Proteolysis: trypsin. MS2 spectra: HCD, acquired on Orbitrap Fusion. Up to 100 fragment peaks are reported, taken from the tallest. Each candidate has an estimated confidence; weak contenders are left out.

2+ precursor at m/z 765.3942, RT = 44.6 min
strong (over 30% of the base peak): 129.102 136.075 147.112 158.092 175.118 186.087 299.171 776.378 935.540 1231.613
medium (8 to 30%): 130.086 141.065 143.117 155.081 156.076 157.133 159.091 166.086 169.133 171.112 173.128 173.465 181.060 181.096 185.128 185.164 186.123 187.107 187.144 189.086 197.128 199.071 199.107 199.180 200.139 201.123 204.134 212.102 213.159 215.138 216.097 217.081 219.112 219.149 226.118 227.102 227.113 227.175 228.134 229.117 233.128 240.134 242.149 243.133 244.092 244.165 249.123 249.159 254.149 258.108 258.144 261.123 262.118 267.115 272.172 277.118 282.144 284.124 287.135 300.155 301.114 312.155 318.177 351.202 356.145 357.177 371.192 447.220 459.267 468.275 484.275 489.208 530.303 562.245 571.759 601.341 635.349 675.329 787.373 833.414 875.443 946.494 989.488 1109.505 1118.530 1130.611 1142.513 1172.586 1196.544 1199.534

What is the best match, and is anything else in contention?
NALLENVTLDENGK
Est. probability: 99%

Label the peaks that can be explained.
y1-H2O 129.102
y1-NH3 130.086
y1 147.112
a2 158.092
b2 186.087
y2-H2O 186.123
y2-NH3 187.107
y2 204.134
b3-NH3 282.144
b3 299.171
internal ENG 301.114
y3 318.177
internal LEN 357.177
y4 447.220
y5 562.245
y6 675.329
y7 776.378
y8 875.443
y9 989.488
y10 1118.530
y11 1231.613

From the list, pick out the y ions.
y1, y2, y3, y4, y5, y6, y7, y8, y9, y10 and y11.

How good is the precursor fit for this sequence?
Referenced to the computed m/z of 765.3939, the error is +0.4 ppm.

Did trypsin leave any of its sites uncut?
Zero.

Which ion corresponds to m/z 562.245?
The peak at m/z 562.245 belongs to y5, i.e. the last 5 residues (DENGK), charge 1+.